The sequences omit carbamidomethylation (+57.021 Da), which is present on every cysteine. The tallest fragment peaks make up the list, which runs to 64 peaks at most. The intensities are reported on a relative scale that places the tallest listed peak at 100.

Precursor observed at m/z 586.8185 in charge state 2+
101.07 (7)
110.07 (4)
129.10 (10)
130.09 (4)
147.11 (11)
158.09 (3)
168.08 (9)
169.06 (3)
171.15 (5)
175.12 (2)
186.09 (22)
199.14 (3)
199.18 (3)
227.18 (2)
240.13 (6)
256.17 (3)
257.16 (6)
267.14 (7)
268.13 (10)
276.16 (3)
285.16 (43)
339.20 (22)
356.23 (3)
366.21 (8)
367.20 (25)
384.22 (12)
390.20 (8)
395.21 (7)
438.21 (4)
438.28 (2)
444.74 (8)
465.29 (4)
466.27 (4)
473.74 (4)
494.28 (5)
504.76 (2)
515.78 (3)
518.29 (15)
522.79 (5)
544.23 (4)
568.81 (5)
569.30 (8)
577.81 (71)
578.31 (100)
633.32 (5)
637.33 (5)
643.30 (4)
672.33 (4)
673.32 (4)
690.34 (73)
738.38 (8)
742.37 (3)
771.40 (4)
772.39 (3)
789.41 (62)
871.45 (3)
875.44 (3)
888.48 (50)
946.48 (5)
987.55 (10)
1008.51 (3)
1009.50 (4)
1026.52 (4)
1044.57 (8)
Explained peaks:
ion	m/z
y1 +K	147.11
y2 +E	276.16
y3 +N	390.20
y4 +K	518.29
y5 +D	633.32
y6 +G	690.34
y7 +V	789.41
y7^2	395.21
y8 +V	888.48
y8^2	444.74
y9 +V	987.55
y9^2	494.28
y10 +G	1044.57
y10^2	522.79
b2 +QG	186.09
b3 +V	285.16
b4 +V	384.22
b10	1026.52
y1-H2O	129.10
y1-NH3	130.09
y6-H2O	672.33
y6-NH3	673.32
y7-H2O	771.40
y7-NH3	772.39
y8-NH3	871.45
b2-H2O	168.08
b2-NH3	169.06
b3-H2O	267.14
b3-NH3	268.13
b4-H2O	366.21
b4-NH3	367.20
b5-H2O	465.29
b5-NH3	466.27
b7-H2O	637.33
b10-H2O	1008.51
b10-NH3	1009.50
b10-H2O^2	504.76
a1	101.07
a2	158.09
a3	257.16
a4	356.23
parent-H2O^2	577.81
parent-NH3^2	578.31
internal-VV-CO	171.15
internal-VV	199.14
internal-GVV	256.17
First choice: QGVVVGDKNEK 99%
Modifications: none
Elemental formula: C49H85N15O18
Monoisotopic mass: 1171.6197 Da
Mass error: +2.3 ppm
Share of listed intensity explained: 88%
Neutral mass: 1171.622 Da
Cleavage: one end was not made by the enzyme

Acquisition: Proteins were subjected to digestion with trypsin. Acquired on Orbitrap Exploris 480 with HCD.